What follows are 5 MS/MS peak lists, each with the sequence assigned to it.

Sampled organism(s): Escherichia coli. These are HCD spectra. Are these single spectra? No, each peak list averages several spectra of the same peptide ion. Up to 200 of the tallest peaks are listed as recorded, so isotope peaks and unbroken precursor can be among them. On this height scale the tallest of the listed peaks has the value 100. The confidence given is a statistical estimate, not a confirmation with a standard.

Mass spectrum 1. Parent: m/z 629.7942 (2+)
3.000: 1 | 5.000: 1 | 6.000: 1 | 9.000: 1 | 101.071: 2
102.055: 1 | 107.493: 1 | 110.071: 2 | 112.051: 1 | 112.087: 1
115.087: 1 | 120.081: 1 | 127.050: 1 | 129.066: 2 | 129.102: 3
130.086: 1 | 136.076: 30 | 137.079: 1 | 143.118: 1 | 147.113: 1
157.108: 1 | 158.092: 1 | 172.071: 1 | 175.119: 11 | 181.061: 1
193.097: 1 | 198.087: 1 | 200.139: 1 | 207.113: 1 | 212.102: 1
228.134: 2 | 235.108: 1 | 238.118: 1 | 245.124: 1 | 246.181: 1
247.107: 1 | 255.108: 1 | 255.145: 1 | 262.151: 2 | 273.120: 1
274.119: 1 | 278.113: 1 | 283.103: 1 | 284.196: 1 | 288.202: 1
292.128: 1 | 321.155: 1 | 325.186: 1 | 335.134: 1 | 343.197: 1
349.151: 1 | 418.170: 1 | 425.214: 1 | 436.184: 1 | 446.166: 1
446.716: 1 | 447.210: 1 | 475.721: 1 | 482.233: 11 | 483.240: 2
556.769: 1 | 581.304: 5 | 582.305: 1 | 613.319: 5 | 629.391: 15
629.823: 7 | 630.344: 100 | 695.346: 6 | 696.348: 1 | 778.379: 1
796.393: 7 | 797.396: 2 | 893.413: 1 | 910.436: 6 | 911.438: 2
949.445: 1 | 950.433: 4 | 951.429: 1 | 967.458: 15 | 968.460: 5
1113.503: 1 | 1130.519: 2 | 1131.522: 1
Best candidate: GAYGNTNVGYSR, probability 0.99
Calculated monoisotopic mass: 1257.5738 Da
Bonds covered: 10 of 11
Species: Escherichia coli
Peak assignments: 101.071 a2, 112.087 imm R-NH3, 129.066 b2, 136.076 imm Y, 137.079 imm Y iso1, 157.108 y1-H2O, 158.092 y1-NH3, 172.071 int GN, 175.119 y1, 207.113 int AY-CO, 235.108 int AY, 245.124 y2-NH3, 255.108 int GNT-H2O, 262.151 y2, 273.120 int GNT, 274.119 b3-H2O, 292.128 b3, 321.155 a4, 335.134 int YGN, 349.151 b4, 425.214 y3, 436.184 int YGNT, 446.166 b5-NH3, 446.716 y8-H2O²⁺, 447.210 y8-NH3²⁺, 475.721 y9-NH3²⁺, 482.233 y4, 483.240 y4 iso1, 581.304 y5, 582.305 y5 iso1, 695.346 y6, 696.348 y6 iso1, 778.379 y7-H2O, 796.393 y7, 797.396 y7 iso1, 893.413 y8-NH3, 910.436 y8, 911.438 y8 iso1, 949.445 y9-H2O, 950.433 y9-NH3, 951.429 y9-NH3 iso1, 967.458 y9, 968.460 y9 iso1, 1113.503 y10-NH3, 1130.519 y10, 1131.522 y10 iso1

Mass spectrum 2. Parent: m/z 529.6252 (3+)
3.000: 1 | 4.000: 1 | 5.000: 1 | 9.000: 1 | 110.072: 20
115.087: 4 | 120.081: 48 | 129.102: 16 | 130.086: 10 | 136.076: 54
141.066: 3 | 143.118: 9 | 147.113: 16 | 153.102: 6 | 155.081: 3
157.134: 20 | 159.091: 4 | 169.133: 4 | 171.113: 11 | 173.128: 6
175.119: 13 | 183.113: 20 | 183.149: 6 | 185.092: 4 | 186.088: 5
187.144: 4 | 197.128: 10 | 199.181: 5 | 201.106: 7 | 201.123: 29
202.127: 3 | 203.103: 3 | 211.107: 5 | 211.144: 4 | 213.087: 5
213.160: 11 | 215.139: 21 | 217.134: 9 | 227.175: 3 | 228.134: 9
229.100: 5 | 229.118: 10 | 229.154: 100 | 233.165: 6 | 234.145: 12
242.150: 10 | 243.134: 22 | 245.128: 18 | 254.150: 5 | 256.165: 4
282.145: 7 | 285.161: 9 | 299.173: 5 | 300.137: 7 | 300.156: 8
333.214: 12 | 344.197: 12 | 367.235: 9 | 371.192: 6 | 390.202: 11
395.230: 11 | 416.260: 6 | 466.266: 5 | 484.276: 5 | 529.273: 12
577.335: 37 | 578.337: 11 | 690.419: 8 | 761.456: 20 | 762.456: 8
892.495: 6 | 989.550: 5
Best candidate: EVAIANPMALPFVSK, probability 0.99
Calculated monoisotopic mass: 1585.8538 Da
Bonds covered: 11 of 14
Species: Escherichia coli
Peak assignments: 120.081 imm F, 129.102 y1-H2O, 130.086 y1-NH3, 147.113 y1, 201.123 a2, 202.127 a2 iso1, 211.107 b2-H2O, 229.118 b2, 234.145 y2, 256.165 int AIA, 282.145 b3-H2O, 299.173 int IAN, 300.137 int PMA, 300.156 b3, 333.214 y3, 344.197 int PFV, 395.230 b4-H2O, 466.266 b5-H2O, 484.276 b5, 577.335 y5, 578.337 y5 iso1, 690.419 y6, 761.456 y7, 762.456 y7 iso1, 892.495 y8, 989.550 y9

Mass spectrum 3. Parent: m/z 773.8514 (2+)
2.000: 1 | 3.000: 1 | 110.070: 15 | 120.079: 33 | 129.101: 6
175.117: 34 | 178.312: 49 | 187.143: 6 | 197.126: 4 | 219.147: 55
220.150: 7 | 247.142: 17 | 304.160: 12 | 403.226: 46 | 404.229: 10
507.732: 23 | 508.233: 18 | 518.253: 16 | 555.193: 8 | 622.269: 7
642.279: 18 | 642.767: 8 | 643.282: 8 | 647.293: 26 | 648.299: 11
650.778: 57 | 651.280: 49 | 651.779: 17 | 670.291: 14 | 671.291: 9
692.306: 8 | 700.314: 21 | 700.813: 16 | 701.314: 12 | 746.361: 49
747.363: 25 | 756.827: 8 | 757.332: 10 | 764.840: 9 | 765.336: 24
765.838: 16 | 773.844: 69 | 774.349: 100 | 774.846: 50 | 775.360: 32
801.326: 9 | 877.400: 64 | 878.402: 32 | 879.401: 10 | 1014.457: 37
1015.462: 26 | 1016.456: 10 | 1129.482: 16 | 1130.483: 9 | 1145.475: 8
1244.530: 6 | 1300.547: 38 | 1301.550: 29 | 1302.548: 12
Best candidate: FVGNDHMVEDVER, probability 0.99
Calculated monoisotopic mass: 1545.6882 Da
Bonds covered: 12 of 12
Species: Escherichia coli
Peak assignments: 110.070 imm H, 120.079 imm F, 175.117 y1, 219.147 a2, 220.150 a2 iso1, 247.142 b2, 304.160 b3, 403.226 y3, 404.229 y3 iso1, 507.732 y8²⁺, 508.233 y8²⁺ iso1, 518.253 y4, 622.269 b11²⁺, 647.293 y5, 648.299 y5 iso1, 650.778 y11²⁺, 651.280 y11²⁺ iso1, 651.779 y11²⁺ iso2, 670.291 b6, 671.291 b6 iso1, 700.314 y12²⁺, 700.813 y12²⁺ iso1, 701.314 y12²⁺ iso2, 746.361 y6, 747.363 y6 iso1, 764.840 prec-H2O²⁺, 765.336 prec-NH3²⁺, 765.838 prec-NH3²⁺ iso1, 773.844 prec²⁺, 774.349 prec²⁺ iso1, 774.846 prec²⁺ iso2, 775.360 prec²⁺ iso3, 801.326 b7, 877.400 y7, 878.402 y7 iso1, 879.401 y7 iso2, 1014.457 y8, 1015.462 y8 iso1, 1016.456 y8 iso2, 1129.482 y9, 1130.483 y9 iso1, 1300.547 y11, 1301.550 y11 iso1, 1302.548 y11 iso2

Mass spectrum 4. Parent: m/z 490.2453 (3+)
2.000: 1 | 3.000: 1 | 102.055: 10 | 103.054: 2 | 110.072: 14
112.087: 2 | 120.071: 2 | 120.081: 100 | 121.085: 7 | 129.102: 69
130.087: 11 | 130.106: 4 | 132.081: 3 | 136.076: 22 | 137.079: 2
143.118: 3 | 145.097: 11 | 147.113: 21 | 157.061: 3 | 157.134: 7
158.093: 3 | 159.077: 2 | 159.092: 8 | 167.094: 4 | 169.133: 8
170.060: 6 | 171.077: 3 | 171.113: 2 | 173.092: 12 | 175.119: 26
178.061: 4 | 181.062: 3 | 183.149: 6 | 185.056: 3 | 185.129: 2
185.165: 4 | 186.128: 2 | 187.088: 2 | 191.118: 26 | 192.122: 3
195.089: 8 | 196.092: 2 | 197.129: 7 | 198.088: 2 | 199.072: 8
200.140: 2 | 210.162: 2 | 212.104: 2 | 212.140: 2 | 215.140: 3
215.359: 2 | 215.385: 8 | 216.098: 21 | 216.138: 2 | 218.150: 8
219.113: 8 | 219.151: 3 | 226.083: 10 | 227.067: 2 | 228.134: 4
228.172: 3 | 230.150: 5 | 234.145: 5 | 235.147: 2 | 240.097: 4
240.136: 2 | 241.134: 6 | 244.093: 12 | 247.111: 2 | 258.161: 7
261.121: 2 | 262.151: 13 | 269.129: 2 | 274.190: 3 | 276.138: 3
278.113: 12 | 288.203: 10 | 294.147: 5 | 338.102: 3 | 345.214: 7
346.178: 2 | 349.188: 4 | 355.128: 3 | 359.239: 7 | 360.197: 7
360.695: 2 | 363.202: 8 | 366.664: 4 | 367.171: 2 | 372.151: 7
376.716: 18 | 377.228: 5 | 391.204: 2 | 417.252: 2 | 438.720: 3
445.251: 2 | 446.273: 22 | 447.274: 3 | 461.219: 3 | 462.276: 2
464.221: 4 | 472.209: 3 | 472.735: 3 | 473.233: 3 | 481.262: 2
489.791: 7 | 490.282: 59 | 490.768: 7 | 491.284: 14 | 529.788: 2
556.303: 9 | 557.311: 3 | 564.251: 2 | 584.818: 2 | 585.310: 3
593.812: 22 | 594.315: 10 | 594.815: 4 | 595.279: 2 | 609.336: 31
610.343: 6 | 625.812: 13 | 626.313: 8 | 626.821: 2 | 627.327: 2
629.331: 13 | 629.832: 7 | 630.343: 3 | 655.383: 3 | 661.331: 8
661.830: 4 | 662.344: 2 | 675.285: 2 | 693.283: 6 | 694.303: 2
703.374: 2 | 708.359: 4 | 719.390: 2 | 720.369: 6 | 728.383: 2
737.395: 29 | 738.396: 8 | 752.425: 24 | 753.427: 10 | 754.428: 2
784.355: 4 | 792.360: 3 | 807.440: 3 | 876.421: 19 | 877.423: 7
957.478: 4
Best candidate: FAGANDRLTTQM[Oxidation]K, probability 0.99
Calculated monoisotopic mass: 1467.7140 Da
Bonds covered: 7 of 12
Species: Escherichia coli
Peak assignments: 112.087 imm R-NH3, 120.081 imm F, 121.085 imm F iso1, 129.102 y1-H2O, 130.087 y1-NH3, 130.106 y1-H2O iso1, 147.113 y1, 191.118 a2, 192.122 a2 iso1, 219.113 b2, 230.150 y2-CH4SO, 276.138 b3, 294.147 y2, 360.197 y6-H2O²⁺, 360.695 y6-H2O²⁺ iso1, 366.664 b7²⁺, 367.171 b7²⁺ iso1, 438.720 y7-NH3²⁺, 461.219 b5, 593.812 y11-CH4SO²⁺, 594.315 y11-CH4SO²⁺ iso1, 594.815 y11-CH4SO²⁺ iso2, 625.812 y11²⁺, 626.313 y11²⁺ iso1, 626.821 y11²⁺ iso2, 627.327 y11²⁺ iso3, 629.331 y12-CH4SO²⁺, 629.832 y12-CH4SO²⁺ iso1, 630.343 y12-CH4SO²⁺ iso2, 661.331 y12²⁺, 661.830 y12²⁺ iso1, 719.390 y6-H2O, 720.369 y6-NH3, 737.395 y6, 738.396 y6 iso1

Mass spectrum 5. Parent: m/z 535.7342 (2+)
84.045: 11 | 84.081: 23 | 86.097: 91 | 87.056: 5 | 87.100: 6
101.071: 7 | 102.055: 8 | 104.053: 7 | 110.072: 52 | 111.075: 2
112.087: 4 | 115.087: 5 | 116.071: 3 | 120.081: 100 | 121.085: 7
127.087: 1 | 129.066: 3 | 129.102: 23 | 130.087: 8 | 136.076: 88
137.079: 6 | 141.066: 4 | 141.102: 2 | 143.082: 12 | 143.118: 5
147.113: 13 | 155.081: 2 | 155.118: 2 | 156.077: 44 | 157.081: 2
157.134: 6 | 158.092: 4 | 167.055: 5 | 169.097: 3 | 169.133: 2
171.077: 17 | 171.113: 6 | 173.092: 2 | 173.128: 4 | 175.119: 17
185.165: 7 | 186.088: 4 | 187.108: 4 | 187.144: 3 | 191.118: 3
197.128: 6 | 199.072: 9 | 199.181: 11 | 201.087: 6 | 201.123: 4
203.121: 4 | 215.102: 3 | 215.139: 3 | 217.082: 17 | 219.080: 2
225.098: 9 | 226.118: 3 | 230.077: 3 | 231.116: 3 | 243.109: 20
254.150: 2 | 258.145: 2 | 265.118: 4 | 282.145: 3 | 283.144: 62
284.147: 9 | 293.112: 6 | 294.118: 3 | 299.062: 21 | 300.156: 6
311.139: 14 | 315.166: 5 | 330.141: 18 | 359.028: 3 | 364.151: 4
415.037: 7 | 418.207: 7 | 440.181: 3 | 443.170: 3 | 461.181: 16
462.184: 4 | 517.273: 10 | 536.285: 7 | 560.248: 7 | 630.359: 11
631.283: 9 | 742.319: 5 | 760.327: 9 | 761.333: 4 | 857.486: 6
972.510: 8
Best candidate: FYEAVMSSH, probability 0.99
Calculated monoisotopic mass: 1069.4539 Da
Bonds covered: 7 of 8
Species: Escherichia coli
Peak assignments: 84.045 imm E-H2O, 102.055 imm E, 104.053 imm M, 110.072 imm H, 111.075 imm H iso1, 120.081 imm F, 121.085 imm F iso1, 136.076 imm Y, 137.079 imm Y iso1, 143.118 int AV-CO, 156.077 y1, 157.081 y1 iso1, 171.113 int AV, 173.092 int EA-CO, 201.087 int EA, 203.121 int VM-CO, 219.080 int MS, 225.098 y2-H2O, 231.116 int VM, 243.109 y2, 265.118 int YE-CO, 282.145 int EAV-H2O, 283.144 a2, 284.147 a2 iso1, 293.112 int YE, 294.118 int YE iso1, 300.156 int EAV, 311.139 b2, 330.141 y3, 364.151 int YEA, 440.181 b3, 443.170 y4-H2O, 461.181 y4, 462.184 y4 iso1, 560.248 y5, 631.283 y6, 742.319 y7-H2O, 760.327 y7, 761.333 y7 iso1